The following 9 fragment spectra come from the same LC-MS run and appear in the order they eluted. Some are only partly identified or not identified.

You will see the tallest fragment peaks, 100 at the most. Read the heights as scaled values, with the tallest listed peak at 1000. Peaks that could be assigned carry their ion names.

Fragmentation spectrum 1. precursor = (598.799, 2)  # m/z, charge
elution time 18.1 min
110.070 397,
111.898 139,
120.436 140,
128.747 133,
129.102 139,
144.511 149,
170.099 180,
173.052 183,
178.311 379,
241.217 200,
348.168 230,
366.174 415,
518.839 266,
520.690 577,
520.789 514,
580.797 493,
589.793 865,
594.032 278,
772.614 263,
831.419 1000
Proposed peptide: no confident match

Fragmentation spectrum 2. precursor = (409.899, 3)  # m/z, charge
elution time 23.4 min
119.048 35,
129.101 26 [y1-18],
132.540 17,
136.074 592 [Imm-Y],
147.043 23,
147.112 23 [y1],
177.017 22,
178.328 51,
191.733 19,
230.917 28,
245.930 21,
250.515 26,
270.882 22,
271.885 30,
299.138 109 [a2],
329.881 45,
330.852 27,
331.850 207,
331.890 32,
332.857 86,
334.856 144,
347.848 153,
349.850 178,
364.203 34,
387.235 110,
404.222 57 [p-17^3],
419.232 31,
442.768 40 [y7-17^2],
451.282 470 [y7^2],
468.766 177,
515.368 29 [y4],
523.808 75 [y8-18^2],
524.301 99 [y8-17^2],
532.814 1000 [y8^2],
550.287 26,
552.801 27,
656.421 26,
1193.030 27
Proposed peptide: YYTRELRVK (prob. 0.80) or another sequence or form (prob. 0.20)

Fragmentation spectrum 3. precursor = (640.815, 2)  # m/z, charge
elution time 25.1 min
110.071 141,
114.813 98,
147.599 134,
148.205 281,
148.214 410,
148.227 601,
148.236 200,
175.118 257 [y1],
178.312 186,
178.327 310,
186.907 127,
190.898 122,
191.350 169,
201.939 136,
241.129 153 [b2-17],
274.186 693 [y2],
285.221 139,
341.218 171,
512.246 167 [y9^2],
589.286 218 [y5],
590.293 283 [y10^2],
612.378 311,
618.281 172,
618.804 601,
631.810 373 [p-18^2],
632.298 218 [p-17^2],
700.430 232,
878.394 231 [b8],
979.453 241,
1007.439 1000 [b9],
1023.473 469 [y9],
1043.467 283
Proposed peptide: TRTEGFGEEVR (prob. 0.90)
Explained intensity: 45% | Order taken from the database: T3-F6, G7-E8

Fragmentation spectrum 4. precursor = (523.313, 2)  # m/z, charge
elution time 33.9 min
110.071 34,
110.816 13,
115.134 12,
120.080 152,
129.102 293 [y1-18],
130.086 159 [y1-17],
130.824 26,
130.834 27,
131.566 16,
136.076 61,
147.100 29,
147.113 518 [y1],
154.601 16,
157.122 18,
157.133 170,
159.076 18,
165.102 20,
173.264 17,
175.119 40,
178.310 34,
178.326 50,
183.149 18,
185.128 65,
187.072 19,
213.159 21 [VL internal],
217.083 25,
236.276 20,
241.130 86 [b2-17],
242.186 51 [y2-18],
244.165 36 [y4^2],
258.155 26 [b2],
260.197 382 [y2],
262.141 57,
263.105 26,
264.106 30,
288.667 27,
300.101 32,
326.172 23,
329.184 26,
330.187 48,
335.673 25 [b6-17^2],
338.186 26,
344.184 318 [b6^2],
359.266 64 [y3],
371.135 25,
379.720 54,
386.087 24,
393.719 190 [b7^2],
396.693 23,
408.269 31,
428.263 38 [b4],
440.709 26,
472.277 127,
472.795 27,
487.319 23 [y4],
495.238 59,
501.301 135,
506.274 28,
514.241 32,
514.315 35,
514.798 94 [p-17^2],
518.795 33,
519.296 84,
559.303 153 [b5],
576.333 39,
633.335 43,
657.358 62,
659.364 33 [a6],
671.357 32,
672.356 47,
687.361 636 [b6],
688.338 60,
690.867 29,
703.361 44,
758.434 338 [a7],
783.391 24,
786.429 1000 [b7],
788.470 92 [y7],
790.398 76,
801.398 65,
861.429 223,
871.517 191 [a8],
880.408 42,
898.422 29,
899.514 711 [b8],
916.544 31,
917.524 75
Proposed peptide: TRVAMQVLK (prob. 0.95)
Explained intensity: 66% | Order taken from the database: T1-R2, V3-A4

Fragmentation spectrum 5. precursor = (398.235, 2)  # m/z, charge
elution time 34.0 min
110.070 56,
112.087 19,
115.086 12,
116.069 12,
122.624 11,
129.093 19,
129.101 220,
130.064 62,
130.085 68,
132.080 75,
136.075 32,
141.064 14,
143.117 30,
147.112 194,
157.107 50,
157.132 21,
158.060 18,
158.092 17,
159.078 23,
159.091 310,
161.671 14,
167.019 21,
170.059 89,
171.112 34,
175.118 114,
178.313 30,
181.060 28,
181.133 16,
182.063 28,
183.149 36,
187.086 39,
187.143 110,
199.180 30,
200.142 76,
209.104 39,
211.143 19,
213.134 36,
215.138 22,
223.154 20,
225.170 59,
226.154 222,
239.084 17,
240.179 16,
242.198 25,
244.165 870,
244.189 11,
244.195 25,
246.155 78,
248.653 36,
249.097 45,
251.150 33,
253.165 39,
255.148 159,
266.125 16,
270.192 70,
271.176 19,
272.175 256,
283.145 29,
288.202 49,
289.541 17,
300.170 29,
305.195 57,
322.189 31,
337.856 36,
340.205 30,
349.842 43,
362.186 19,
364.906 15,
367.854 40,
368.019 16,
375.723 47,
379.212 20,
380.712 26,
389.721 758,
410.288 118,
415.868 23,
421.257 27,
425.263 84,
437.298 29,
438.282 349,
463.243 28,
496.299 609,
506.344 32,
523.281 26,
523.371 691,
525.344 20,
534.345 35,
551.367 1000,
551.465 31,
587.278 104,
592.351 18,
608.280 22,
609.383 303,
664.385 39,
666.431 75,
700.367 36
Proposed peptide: unidentified

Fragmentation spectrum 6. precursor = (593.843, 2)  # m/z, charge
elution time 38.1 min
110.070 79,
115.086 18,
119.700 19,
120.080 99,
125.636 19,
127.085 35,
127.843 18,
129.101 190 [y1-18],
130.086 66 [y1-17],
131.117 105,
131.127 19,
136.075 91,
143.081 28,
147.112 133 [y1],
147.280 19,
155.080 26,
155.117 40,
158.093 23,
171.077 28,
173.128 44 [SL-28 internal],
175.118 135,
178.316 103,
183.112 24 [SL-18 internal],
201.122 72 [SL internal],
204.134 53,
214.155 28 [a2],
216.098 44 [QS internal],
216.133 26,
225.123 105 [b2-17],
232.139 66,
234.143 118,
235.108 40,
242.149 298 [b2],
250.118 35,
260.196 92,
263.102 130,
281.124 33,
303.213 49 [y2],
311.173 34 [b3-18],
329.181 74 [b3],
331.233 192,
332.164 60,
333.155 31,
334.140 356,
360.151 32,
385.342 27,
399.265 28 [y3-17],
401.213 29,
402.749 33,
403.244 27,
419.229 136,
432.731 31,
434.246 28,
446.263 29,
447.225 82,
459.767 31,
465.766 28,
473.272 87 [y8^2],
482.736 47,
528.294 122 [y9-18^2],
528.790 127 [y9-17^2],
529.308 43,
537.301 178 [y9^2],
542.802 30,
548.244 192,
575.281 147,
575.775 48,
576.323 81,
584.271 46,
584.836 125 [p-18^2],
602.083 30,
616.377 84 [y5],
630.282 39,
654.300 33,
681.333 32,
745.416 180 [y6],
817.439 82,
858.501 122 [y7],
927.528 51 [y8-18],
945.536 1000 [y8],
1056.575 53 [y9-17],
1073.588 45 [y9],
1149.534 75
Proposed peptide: IQSLEEAIRK (prob. 0.98)
Explained intensity: 48% | Order taken from the database: E6-I8

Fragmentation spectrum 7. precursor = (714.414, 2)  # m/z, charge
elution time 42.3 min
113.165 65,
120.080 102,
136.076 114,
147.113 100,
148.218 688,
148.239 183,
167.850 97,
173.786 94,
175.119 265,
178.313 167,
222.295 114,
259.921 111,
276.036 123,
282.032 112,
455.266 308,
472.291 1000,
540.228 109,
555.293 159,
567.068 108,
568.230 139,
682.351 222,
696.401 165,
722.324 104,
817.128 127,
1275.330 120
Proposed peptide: unknown

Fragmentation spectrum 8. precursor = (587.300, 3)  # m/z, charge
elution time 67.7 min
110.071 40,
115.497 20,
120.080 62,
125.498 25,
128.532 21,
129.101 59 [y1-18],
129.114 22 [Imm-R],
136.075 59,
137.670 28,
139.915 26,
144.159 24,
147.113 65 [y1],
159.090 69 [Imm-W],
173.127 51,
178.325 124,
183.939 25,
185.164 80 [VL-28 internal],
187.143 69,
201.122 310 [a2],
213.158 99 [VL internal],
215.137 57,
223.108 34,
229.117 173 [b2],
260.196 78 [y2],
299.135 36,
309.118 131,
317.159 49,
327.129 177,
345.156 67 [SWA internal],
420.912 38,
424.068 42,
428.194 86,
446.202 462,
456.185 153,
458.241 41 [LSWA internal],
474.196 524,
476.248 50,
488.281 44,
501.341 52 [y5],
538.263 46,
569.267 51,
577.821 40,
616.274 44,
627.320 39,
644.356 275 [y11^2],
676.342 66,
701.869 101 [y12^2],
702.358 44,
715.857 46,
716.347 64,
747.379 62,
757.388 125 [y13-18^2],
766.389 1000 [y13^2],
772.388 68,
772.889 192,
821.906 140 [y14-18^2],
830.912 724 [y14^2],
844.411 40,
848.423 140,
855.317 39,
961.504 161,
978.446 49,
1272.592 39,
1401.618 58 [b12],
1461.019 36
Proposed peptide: VEEDERDLSWAAVLK (prob. 0.98)
Explained intensity: 49% | Order taken from the database: E5-W10

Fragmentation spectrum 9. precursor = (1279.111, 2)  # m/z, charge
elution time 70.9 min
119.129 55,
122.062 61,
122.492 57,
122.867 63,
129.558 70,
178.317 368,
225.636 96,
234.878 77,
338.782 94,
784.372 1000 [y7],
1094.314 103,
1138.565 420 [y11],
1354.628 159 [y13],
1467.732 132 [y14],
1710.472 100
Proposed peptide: SSVSNNSSVEVLDTPSGLPPGWDGR (prob. 0.60) or another sequence or form (prob. 0.40)

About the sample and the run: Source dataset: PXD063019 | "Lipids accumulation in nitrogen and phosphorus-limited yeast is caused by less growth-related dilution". Species in the dataset: Yarrowia lipolytica and Rhodotorula toruloides. Experimental condition: strain: IFO0880; material: cells; method: label-free data-dependent acquisition, Orbitrap Fusion Lumos. The enzyme used for digestion was trypsin. Method used for fragmentation: HCD.